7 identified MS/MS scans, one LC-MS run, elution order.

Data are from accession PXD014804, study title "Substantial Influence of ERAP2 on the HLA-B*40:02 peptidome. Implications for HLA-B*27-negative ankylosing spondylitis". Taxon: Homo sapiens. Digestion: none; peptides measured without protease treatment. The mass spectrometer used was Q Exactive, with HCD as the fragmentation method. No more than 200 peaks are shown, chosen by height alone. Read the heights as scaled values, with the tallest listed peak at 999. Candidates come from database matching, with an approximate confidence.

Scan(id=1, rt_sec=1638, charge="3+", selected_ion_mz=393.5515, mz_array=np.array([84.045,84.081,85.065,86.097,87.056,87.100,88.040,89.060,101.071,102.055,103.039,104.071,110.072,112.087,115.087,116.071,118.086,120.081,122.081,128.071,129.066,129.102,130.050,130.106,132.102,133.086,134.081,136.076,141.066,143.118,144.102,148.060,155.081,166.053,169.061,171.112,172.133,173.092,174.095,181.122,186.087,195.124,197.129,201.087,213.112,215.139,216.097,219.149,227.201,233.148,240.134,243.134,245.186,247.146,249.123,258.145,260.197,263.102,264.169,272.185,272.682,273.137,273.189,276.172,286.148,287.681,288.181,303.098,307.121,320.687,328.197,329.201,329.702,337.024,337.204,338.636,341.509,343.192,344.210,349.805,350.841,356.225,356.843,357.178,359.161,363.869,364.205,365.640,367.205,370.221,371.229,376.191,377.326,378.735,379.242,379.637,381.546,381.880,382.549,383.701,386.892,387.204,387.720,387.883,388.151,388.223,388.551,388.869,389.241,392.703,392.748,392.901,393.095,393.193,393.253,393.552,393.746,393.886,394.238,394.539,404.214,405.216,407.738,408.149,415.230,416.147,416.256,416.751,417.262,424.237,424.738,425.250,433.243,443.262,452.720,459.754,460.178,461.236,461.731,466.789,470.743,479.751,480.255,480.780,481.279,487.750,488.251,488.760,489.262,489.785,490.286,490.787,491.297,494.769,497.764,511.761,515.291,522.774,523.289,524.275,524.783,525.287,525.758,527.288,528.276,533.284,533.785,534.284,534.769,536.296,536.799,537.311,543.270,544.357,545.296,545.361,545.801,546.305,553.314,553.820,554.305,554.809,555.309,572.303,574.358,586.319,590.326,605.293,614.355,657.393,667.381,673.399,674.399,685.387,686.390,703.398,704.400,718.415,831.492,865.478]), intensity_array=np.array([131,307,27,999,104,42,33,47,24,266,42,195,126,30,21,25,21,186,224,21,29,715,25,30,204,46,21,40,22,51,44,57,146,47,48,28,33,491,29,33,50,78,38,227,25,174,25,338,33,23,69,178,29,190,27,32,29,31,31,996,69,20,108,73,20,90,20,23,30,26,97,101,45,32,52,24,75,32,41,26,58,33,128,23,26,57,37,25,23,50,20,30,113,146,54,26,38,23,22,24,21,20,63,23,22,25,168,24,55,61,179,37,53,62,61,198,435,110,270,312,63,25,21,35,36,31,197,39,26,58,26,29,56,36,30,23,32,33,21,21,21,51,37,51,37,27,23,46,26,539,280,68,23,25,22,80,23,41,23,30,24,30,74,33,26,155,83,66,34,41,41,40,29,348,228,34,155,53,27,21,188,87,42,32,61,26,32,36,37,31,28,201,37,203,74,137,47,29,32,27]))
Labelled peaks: 132.102 y1 +L | 389.241 y3 +KE | 195.124 y3++ | 574.358 y5 +GK | 287.681 y5++ | 703.398 y6 +E | 831.492 y7 +K | 489.785 y8++ +F | 554.305 y9++ +E | 201.087 b2 +AE | 605.293 b5 +FKE | 459.754 b8++ +GKK | 524.275 b9++ +E | 243.134 y2-H2O | 371.229 y3-H2O | 685.387 y6-H2O | 407.738 y7-NH3++ | 480.780 y8-H2O++ | 545.296 y9-H2O++ | 173.092 a2 | 393.552 precursor+++ | 387.204 EFK-H2O internal | 405.216 EFK internal | 443.262 KEGK internal | 84.045 immonium E-H2O | 84.081 immonium K-NH3 | 86.097 immonium L/I | 102.055 immonium E | 120.081 immonium F | 87.100 immonium L/I 13C | 174.095 a2 13C | 288.181 y5++ 13C | 393.886 precursor+++ 13C | 481.279 y8-H2O++ 13C | 490.286 y8++ 13C | 490.787 y8++ 13C2 | 545.801 y9-H2O++ 13C | 546.305 y9-H2O++ 13C2 | 554.809 y9++ 13C | 555.309 y9++ 13C2 | 686.390 y6-H2O 13C | 704.400 y6 13C
Candidate: AEFKEGKKEL (prob. 99%)
Chemical formula: C53H87N13O17
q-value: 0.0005
Protein's organism: Homo sapiens

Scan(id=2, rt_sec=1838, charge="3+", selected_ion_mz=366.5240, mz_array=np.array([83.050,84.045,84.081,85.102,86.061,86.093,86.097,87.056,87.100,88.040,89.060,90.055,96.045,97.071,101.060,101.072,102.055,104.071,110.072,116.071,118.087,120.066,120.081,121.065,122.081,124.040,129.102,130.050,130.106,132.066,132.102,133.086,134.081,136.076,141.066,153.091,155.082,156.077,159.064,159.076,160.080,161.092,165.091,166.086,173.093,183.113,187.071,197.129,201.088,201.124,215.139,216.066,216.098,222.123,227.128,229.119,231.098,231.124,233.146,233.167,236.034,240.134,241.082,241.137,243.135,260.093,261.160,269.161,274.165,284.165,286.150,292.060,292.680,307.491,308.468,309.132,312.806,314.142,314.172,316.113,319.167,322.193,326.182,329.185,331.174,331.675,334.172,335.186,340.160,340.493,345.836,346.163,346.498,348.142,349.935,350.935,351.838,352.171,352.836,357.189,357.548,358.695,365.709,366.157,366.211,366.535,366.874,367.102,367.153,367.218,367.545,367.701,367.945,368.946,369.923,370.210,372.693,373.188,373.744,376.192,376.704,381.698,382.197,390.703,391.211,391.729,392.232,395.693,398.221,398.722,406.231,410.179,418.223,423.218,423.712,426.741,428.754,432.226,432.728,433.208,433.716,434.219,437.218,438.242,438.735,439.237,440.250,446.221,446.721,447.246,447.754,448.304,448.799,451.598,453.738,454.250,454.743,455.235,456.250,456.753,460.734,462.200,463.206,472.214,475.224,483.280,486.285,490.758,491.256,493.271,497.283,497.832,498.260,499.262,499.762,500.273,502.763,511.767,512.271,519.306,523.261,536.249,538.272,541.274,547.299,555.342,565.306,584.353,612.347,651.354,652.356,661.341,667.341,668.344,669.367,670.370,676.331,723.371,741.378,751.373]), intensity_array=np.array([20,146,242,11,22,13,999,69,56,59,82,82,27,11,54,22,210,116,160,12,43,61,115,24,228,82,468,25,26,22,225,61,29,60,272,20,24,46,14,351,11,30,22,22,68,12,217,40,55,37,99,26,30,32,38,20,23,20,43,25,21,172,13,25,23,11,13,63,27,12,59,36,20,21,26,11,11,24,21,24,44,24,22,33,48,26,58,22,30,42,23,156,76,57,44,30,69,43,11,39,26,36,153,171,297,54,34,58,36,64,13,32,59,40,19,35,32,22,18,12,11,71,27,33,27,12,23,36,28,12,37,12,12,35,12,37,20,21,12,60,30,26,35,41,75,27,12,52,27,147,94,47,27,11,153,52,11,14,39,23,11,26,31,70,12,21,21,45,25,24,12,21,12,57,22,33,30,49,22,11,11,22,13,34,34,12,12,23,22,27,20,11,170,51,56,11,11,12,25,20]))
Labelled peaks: 132.102 y1 +L | 233.146 y2 +T | 541.274 y5 +GHN | 669.367 y6 +K | 335.186 y6++ | 391.729 y7++ +L | 456.250 y8++ +E | 187.071 b2 +GE | 316.113 b3 +E | 751.373 b7 | 376.192 b7++ | 433.208 b8++ +N | 215.139 y2-H2O | 329.185 y3-H2O | 523.261 y5-H2O | 651.354 y6-H2O | 326.182 y6-H2O++ | 447.246 y8-H2O++ | 511.767 y9-H2O++ | 475.224 b9-NH3++ | 159.076 a2 | 309.132 GHN internal | 410.179 GHNT internal | 500.273 EELK internal | 84.045 immonium E-H2O | 84.081 immonium K-NH3 | 86.097 immonium L/I | 87.056 immonium N | 102.055 immonium E | 110.072 immonium H | 87.100 immonium L/I 13C | 160.080 a2 13C | 456.753 y8++ 13C | 512.271 y9-H2O++ 13C | 652.356 y6-H2O 13C | 670.370 y6 13C
Candidate: GEELKGHNTL (prob. 99%)
Chemical formula: C46H76N14O17
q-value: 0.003
Protein's organism: Homo sapiens

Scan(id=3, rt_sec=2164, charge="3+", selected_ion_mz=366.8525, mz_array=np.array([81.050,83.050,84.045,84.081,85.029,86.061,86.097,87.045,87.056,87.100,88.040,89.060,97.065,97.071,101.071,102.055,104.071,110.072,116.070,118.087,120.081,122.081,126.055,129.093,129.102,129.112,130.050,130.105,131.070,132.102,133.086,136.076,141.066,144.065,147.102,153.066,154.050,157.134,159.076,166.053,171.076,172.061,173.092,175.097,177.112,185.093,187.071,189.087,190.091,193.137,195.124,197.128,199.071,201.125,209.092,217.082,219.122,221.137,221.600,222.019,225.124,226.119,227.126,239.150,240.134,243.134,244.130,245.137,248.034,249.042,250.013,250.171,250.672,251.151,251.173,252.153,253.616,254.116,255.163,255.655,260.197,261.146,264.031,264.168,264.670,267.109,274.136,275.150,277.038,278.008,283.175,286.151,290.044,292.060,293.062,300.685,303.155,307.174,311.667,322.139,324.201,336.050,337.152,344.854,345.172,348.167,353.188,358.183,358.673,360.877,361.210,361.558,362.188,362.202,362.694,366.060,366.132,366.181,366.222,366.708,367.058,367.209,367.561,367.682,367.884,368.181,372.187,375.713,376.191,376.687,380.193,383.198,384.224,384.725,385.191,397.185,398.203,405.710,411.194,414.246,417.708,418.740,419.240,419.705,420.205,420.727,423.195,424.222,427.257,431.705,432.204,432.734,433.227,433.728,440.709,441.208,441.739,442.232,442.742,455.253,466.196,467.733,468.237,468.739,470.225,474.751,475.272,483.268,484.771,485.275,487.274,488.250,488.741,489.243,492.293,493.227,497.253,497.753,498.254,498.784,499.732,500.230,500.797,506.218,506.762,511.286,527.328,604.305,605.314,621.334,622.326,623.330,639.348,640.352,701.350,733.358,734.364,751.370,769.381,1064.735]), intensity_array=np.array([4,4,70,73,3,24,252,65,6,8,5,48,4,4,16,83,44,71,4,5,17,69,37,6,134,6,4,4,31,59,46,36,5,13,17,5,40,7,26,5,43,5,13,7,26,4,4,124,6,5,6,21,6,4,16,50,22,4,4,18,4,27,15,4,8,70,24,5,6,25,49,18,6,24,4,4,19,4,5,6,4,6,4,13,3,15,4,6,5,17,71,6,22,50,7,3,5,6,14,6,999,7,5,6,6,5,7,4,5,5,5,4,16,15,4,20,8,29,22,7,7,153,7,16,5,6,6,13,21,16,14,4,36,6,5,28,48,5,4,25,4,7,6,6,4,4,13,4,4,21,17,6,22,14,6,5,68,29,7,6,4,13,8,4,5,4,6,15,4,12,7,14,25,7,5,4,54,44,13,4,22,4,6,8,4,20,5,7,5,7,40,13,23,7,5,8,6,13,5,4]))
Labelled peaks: 132.102 y1 +L | 261.146 y2 +E | 398.203 y3 +H | 511.286 y4 +L | 639.348 y5 +Q | 384.224 y6++ +K | 441.739 y7++ +D | 217.082 b2 +SE | 701.350 b6 | 419.705 b7++ +H | 243.134 y2-H2O | 380.193 y3-H2O | 621.334 y5-H2O | 622.326 y5-NH3 | 311.667 y5-NH3++ | 375.713 y6-NH3++ | 432.734 y7-H2O++ | 433.227 y7-NH3++ | 497.253 y8-H2O++ | 199.071 b2-H2O | 221.600 b4-H2O++ | 411.194 b7-NH3++ | 189.087 a2 | 372.187 DKQ internal | 485.275 DKQL internal | 84.045 immonium E-H2O | 84.081 immonium K-NH3 | 86.097 immonium L/I | 88.040 immonium D | 101.071 immonium Q | 102.055 immonium E | 110.072 immonium H | 87.100 immonium L/I 13C | 190.091 a2 13C | 384.725 y6++ 13C | 420.205 b7++ 13C | 433.728 y7-NH3++ 13C | 497.753 y8-H2O++ 13C | 498.254 y8-H2O++ 13C2 | 623.330 y5-NH3 13C | 640.352 y5 13C
Candidate: SEDKQLHEL (prob. 99%)
Chemical formula: C46H75N13O18
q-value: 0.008
Protein's organism: Homo sapiens

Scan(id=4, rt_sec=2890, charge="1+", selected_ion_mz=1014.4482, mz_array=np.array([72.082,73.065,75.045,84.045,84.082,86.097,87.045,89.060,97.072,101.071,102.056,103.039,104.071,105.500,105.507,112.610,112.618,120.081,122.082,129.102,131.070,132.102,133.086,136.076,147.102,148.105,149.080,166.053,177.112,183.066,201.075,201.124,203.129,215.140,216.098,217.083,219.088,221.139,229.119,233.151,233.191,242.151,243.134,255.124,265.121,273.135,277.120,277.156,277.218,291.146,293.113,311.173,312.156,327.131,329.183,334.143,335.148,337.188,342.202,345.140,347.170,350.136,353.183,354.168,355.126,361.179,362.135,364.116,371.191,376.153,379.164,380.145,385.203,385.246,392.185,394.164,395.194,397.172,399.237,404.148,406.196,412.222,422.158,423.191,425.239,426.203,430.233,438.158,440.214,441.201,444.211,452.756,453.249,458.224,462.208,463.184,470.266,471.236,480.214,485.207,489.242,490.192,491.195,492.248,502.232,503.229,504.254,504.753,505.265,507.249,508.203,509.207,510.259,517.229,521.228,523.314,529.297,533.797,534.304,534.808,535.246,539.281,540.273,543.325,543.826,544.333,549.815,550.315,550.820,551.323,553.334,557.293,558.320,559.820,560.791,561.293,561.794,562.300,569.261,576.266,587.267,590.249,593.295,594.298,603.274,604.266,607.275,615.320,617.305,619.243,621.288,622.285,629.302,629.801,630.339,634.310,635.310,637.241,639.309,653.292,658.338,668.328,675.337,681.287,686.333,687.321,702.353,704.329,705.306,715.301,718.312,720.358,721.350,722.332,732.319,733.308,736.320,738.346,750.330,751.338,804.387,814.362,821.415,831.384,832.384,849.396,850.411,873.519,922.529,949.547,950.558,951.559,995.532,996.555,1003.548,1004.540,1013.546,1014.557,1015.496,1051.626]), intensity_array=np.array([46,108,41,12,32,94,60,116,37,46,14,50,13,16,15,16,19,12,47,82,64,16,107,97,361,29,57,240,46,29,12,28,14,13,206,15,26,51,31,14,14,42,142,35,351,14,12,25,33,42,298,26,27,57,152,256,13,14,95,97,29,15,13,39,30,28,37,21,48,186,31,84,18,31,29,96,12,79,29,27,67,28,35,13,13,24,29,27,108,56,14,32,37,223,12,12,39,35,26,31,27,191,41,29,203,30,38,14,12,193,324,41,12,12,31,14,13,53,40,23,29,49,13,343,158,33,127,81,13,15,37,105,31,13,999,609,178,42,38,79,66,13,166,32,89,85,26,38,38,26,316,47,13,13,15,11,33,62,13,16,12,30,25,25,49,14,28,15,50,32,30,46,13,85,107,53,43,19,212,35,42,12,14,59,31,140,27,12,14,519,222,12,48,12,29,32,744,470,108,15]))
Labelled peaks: 166.053 y1 +M(ox) | 265.121 y2 +V | 394.164 y3 +E | 507.249 y4 +I | 635.310 y5 +Q | 722.332 y6 +S | 293.113 b2 +YE | 380.145 b3 +S | 508.203 b4 +Q | 621.288 b5 +I | 750.330 b6 +E | 849.396 b7 +V | 201.124 y2-CH4SO | 376.153 y3-H2O | 489.242 y4-H2O | 658.338 y6-CH4SO | 704.329 y6-H2O | 705.306 y6-NH3 | 490.192 b4-H2O | 603.274 b5-H2O | 604.266 b5-NH3 | 732.319 b6-H2O | 733.308 b6-NH3 | 831.384 b7-H2O | 593.295 a5 | 311.173 SQI-H2O internal | 327.131 ESQ-H2O internal | 329.183 SQI internal | 342.202 IEV internal | 345.140 ESQ internal | 353.183 QIE-H2O internal | 371.191 QIE internal | 458.224 ESQI internal | 72.082 immonium V | 84.045 immonium E-H2O | 86.097 immonium L/I | 101.071 immonium Q | 102.056 immonium E | 136.076 immonium Y | 491.195 b4-H2O 13C | 509.207 b4 13C | 594.298 a5 13C | 751.338 b6 13C | 832.384 b7-H2O 13C
Candidate: YESQIEVM(ox) (prob. 99%)
Chemical formula: C43H67N9O17S
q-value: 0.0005
Protein's organism: Homo sapiens

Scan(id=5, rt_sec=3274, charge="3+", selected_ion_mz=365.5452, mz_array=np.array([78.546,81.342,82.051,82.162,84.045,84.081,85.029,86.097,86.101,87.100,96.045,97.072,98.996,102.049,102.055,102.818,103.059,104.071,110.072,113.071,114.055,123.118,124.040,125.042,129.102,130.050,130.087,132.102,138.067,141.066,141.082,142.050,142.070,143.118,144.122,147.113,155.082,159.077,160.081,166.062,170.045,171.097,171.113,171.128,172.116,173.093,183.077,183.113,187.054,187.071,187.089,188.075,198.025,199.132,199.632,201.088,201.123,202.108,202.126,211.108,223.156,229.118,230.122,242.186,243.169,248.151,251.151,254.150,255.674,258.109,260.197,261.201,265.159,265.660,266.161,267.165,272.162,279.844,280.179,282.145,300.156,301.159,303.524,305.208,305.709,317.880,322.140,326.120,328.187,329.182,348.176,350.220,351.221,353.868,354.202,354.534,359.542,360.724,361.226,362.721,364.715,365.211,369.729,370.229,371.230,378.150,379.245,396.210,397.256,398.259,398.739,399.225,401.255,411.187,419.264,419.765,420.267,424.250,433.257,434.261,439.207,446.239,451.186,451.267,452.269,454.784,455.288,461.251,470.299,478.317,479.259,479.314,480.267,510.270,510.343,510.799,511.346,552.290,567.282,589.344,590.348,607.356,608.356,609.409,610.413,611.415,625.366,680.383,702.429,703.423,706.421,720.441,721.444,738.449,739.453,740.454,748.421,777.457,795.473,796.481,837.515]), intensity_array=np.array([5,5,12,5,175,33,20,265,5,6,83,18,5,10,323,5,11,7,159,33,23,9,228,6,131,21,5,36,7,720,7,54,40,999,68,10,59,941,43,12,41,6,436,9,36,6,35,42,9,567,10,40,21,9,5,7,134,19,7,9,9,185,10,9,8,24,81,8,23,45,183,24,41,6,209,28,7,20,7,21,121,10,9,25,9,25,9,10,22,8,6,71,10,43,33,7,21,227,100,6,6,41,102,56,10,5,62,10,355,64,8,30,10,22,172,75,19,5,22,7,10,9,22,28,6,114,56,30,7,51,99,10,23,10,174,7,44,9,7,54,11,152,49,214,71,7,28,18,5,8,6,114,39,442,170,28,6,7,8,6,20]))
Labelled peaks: 132.102 y1 +L | 260.197 y2 +K | 397.256 y3 +H | 199.132 y3++ | 510.343 y4 +I | 255.674 y4++ | 609.409 y5 +V | 305.208 y5++ | 738.449 y6 +E | 369.729 y6++ | 837.515 y7 +V | 419.264 y7++ | 279.844 y7+++ | 454.784 y8++ +A | 303.524 y8+++ | 187.071 b2 +GE | 258.109 b3 +A | 242.186 y2-H2O | 243.169 y2-NH3 | 379.245 y3-H2O | 720.441 y6-H2O | 360.724 y6-H2O++ | 567.282 b6-H2O | 159.077 a2 | 359.542 precursor-H2O+++ | 143.118 AV-CO internal | 171.113 AV internal | 173.093 EA-CO internal | 183.077 EA-H2O internal | 201.088 EA internal | 201.123 VE-CO internal | 211.108 VE-H2O internal | 223.156 IH-CO internal | 229.118 VE internal | 251.151 IH internal | 266.161 HK internal | 282.145 EAV-H2O internal | 300.156 EAV internal | 328.187 VEV internal | 350.220 VIH internal | 399.225 AVEV internal | 478.317 VIHK internal | 479.259 EVIH internal | 84.045 immonium E-H2O | 84.081 immonium K-NH3 | 86.097 immonium L/I | 102.055 immonium E | 110.072 immonium H | 87.100 immonium L/I 13C | 103.059 immonium E 13C | 144.122 AV-CO internal 13C | 160.081 a2 13C | 172.116 AV internal 13C | 188.075 b2 13C | 199.632 y3++ 13C | 202.126 VE-CO internal 13C | 230.122 VE internal 13C | 261.201 y2 13C | 267.165 HK internal 13C | 280.179 y7+++ 13C | 301.159 EAV internal 13C | 305.709 y5++ 13C | 351.221 VIH internal 13C | 361.226 y6-H2O++ 13C | 370.229 y6++ 13C | 398.259 y3 13C | 419.765 y7++ 13C | 420.267 y7++ 13C2 | 455.288 y8++ 13C | 480.267 EVIH internal 13C | 511.346 y4 13C | 610.413 y5 13C | 611.415 y5 13C2 | 721.444 y6-H2O 13C | 739.453 y6 13C | 740.454 y6 13C2
Candidate: GEAVEVIHKL (prob. 99%)
Chemical formula: C49H83N13O15
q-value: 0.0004

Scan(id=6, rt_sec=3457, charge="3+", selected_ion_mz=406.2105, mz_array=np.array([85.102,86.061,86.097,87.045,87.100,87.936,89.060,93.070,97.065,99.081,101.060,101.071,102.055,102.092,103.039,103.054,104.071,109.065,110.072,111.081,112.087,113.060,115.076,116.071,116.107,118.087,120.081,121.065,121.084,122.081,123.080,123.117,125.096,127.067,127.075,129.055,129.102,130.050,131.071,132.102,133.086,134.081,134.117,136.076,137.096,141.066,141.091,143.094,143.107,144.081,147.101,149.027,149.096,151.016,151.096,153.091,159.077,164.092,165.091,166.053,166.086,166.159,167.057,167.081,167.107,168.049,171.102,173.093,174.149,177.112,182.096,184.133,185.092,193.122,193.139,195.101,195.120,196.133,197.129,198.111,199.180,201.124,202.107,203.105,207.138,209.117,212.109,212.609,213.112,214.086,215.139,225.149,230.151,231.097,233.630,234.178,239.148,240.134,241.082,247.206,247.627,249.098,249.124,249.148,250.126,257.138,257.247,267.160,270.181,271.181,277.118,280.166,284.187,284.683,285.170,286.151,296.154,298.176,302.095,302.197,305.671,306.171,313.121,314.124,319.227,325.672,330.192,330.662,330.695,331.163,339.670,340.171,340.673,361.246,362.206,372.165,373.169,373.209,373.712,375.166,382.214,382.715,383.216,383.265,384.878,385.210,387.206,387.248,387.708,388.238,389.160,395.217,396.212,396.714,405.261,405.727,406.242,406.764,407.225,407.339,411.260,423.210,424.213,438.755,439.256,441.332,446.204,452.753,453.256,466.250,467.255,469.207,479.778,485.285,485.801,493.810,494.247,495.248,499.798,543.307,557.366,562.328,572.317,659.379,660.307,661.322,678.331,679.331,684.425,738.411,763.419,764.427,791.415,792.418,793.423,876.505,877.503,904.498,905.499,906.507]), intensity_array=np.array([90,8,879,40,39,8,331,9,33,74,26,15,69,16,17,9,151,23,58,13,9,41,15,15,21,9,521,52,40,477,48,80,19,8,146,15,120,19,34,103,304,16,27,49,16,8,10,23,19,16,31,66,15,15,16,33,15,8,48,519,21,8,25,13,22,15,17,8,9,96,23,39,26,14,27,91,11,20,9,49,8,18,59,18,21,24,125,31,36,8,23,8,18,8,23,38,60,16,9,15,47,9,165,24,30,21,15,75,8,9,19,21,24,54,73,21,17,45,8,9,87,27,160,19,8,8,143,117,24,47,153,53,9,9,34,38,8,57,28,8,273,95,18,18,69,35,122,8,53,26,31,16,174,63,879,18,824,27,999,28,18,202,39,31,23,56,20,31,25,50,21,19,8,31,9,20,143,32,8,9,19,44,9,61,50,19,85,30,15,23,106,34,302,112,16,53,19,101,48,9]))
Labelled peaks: 166.053 y1 +M(ox) | 313.121 y2 +F | 286.151 b2 +RE | 423.210 b3 +H | 212.109 b3++ | 494.247 b4 +A | 247.627 b4++ | 296.154 b5++ +P | 678.331 b6 +S | 339.670 b6++ | 791.415 b7 +I | 396.212 b7++ | 904.498 b8 +I | 452.753 b8++ | 249.124 y2-CH4SO | 362.206 y3-CH4SO | 659.379 y6-CH4SO | 203.105 b3-H2O++ | 330.662 b6-H2O++ | 387.206 b7-H2O++ | 395.217 a3 | 466.250 a4 | 763.419 a7 | 876.505 a8 | 384.878 precursor-CH4SO+++ | 167.081 PS-H2O internal | 185.092 PS internal | 201.124 SI internal | 280.166 PSI-H2O internal | 298.176 PSI internal | 411.260 PSII internal | 86.097 immonium L/I | 102.055 immonium E | 110.072 immonium H | 112.087 immonium R-NH3 | 120.081 immonium F | 87.100 immonium L/I 13C | 121.084 immonium F 13C | 167.057 y1 13C | 212.609 b3++ 13C | 250.126 y2-CH4SO 13C | 314.124 y2 13C | 331.163 b6-H2O++ 13C | 340.171 b6++ 13C | 340.673 b6++ 13C2 | 385.210 precursor-CH4SO+++ 13C | 387.708 b7-H2O++ 13C | 396.714 b7++ 13C | 424.213 b3 13C | 453.256 b8++ 13C | 467.255 a4 13C | 495.248 b4 13C | 679.331 b6 13C | 764.427 a7 13C | 792.418 b7 13C | 793.423 b7 13C2 | 877.503 a8 13C | 905.499 b8 13C | 906.507 b8 13C2
Candidate: REHAPSIIFM(ox) (prob. 99%)
Chemical formula: C54H85N15O15S
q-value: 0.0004
Protein's organism: Homo sapiens

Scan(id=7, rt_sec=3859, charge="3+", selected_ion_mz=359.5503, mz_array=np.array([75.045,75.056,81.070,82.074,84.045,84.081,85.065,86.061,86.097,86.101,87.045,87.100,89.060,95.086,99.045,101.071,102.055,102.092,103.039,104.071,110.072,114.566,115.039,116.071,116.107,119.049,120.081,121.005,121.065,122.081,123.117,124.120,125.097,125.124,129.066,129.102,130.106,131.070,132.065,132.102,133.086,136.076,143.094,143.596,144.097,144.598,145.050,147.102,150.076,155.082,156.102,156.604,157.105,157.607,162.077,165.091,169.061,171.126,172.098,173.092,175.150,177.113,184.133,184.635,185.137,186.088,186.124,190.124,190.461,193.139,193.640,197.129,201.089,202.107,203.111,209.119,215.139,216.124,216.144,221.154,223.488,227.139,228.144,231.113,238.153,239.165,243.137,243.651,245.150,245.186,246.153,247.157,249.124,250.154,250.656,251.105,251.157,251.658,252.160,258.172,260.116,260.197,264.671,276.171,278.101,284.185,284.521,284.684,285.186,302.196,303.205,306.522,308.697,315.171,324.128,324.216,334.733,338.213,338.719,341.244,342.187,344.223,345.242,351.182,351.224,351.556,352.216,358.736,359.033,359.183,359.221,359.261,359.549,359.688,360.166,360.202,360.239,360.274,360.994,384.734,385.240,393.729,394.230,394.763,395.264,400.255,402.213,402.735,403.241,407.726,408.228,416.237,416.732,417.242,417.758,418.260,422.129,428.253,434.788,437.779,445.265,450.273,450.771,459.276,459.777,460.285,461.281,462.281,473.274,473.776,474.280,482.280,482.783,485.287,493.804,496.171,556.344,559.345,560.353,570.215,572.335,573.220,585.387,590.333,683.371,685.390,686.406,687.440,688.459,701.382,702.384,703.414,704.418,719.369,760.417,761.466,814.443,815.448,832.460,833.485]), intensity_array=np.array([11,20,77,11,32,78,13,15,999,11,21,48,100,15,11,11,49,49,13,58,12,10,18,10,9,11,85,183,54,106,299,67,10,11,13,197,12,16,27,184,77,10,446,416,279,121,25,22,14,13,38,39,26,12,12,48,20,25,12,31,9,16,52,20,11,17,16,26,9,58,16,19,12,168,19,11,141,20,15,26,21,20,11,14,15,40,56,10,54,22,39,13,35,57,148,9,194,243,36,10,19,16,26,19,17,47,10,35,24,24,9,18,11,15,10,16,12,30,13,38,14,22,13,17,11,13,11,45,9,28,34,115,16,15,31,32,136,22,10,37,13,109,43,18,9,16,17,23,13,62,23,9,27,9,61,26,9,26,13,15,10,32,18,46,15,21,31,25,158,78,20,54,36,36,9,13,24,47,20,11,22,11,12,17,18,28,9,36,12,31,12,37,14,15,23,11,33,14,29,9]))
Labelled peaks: 132.102 y1 +L | 245.186 y2 +I | 559.345 y5 +GKE | 687.440 y6 +K | 344.223 y6++ | 417.758 y7++ +F | 482.280 y8++ +E | 243.137 b2 +LE | 703.414 b6 | 832.460 b7 +E | 416.732 b7++ | 473.274 b8++ +I | 814.443 b7-H2O | 407.726 b7-H2O++ | 215.139 a2 | 359.549 precursor+++ | 428.253 GKEI internal | 84.045 immonium E-H2O | 84.081 immonium K-NH3 | 86.097 immonium L/I | 102.055 immonium E | 120.081 immonium F | 87.100 immonium L/I 13C | 216.144 a2 13C | 408.228 b7-H2O++ 13C | 418.260 y7++ 13C | 473.776 b8++ 13C | 474.280 b8++ 13C2 | 482.783 y8++ 13C | 560.353 y5 13C | 704.418 b6 13C | 815.448 b7-H2O 13C
Candidate: LEFKGKEIL (prob. 99%)
Chemical formula: C51H85N11O14
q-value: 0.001
Protein's organism: Homo sapiens